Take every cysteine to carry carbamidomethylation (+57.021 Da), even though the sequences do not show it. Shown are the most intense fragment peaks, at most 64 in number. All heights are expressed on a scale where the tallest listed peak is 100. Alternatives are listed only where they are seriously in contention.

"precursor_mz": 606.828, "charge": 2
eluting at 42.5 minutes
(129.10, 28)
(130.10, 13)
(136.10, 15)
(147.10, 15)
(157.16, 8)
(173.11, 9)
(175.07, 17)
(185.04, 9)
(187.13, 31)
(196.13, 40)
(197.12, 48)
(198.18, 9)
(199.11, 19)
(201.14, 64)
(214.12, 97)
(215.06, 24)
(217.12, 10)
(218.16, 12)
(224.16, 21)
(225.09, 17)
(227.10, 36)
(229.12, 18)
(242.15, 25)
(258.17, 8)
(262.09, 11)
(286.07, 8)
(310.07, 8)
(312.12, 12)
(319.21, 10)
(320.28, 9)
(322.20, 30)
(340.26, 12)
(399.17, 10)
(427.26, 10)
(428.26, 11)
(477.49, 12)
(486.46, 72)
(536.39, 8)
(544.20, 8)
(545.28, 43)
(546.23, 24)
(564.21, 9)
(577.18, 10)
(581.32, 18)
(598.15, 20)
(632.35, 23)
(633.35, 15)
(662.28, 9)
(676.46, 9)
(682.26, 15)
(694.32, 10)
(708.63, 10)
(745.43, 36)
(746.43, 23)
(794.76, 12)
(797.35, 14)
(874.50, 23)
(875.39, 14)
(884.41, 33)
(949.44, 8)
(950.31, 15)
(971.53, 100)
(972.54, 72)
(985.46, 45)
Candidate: QLPELSPETAK
Confidence: firm, 99%
Modified residues: none; Molecular formula: C53H89N13O19; Explained intensity: 49%; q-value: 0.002
Labelled peaks:
- y1, 147.10
- y2, 218.16
- y3, 319.21
- y5, 545.28
- y6, 632.35
- y7, 745.43
- y8, 874.50
- y9, 971.53
- y9(2+), 486.46
- b2, 242.15
- b5, 581.32
- y1-18, 129.10
- y2-17, 201.14
- b2-18, 224.16
- b3-17, 322.20
- a2, 214.12
- y8 iso1, 875.39
- y9 iso1, 972.54

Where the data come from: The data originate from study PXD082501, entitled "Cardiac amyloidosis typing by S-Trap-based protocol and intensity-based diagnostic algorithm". The material is from Homo sapiens. Conditions of this sample: material: endomyocardial biopsy, amyloid-rich microdissected area; clinical group: cardiac amyloidosis; extract: S-Trap tryptic digest. Proteins were cut into peptides with trypsin. Acquisition: HCD on Orbitrap Fusion. Low-resolution MS/MS; allow 0.5 m/z on fragment masses.